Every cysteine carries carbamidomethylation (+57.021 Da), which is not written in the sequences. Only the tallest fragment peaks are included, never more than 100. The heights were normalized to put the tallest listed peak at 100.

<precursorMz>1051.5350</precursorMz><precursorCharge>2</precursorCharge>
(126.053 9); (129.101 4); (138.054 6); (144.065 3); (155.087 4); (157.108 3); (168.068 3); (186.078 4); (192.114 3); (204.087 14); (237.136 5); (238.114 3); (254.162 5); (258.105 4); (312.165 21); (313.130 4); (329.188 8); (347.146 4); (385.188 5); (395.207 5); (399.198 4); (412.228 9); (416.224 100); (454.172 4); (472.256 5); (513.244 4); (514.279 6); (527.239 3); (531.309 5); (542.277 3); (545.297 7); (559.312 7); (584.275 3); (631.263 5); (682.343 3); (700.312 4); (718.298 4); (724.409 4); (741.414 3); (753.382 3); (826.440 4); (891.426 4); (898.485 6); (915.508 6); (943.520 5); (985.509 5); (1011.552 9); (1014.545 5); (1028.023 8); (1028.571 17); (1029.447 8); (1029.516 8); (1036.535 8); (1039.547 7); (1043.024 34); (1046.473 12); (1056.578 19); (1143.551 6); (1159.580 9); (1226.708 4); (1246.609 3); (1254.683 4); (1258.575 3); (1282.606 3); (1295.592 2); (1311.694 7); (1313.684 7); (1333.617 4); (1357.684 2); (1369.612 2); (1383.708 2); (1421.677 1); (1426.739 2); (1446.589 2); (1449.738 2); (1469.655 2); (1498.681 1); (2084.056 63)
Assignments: y1-H2O 157.108; b2-NH3 237.136; b2 254.162; y3-NH3 312.165; y3 329.188; b4-NH3 395.207; y4-NH3 399.198; b4 412.228; y4 416.224; y5-H2O 513.244; b5-NH3 542.277; y10-NH3 1029.447; b10-NH3 1039.547; parent-NH3²⁺ 1043.024; y10 1046.473; b10 1056.578; y11 1159.580; y12 1246.609; b12 1254.683; b13 1311.694; y13 1333.617
Assignment: RPSAFPLSSLPTGPYDSPGR
Match probability: 99%
Mods: none; Formula: C94H144N26O29; Monoisotopic mass: 2101.0593 Da; Precursor error: -1.8 ppm; Intensity explained: 45%; Bonds covered: 10 of 19; Source protein: Uncharacterized protein (A0A8D1L8S2); Protein positions: 259-278; Neutral mass: 2101.055 Da

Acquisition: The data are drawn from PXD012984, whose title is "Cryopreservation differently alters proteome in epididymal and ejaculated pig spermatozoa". Derived from Sus scrofa domesticus. Experimental condition: material: spermatozoa. Proteolysis was carried out with trypsin. Acquisition was done on TripleTOF 5600.